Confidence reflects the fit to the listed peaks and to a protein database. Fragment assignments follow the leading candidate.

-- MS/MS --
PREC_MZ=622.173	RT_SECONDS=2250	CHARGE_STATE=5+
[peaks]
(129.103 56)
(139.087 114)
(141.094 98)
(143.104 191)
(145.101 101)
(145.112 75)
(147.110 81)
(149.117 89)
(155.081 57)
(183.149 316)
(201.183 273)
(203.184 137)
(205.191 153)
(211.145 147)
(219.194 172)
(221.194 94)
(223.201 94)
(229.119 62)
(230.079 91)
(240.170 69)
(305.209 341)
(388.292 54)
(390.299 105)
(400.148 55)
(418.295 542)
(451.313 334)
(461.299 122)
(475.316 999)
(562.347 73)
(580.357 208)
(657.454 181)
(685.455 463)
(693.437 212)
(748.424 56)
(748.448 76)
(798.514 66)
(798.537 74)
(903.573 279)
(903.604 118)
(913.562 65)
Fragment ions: {"internal GP": 155.081, "internal PI-CO": 183.149, "internal PI": 211.145, "internal LD": 229.119, "intact tag": 305.209, "a1": 390.299, "b1": 418.295, "y1": 451.313, "b2": 475.316, "y2-H2O": 562.347, "y2": 580.357, "a4": 657.454, "b4": 685.455, "y3": 693.437, "internal SEVK[iTRAQ8plex]": 748.448, "b5": 798.537, "y5": 903.573, "b6": 913.562}
Candidates:
1. [iTRAQ8plex]-IGPILDNSTLQSEVK[iTRAQ8plex]PILEK[iTRAQ8plex] (0.90)
PTMs: an iTRAQ 8-plex tag on the N-terminus, an iTRAQ 8-plex tag on K15 and an iTRAQ 8-plex tag on K20; Elemental formula: C119[13C]21H240N33[15N]3O41; Bond coverage: 9 of 19; Protein: Protein phosphatase 2 scaffold subunit Aalpha (PPP2R1A, A0ABI8AHM3); Position in protein: 547-566

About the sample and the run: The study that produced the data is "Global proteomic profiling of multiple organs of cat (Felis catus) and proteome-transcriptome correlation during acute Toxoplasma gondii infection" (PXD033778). This sample is of Felis catus origin. The sample: time: 7 days post-infection. Digestion of the proteins employed trypsin. Mass spectrometer: TripleTOF 5600.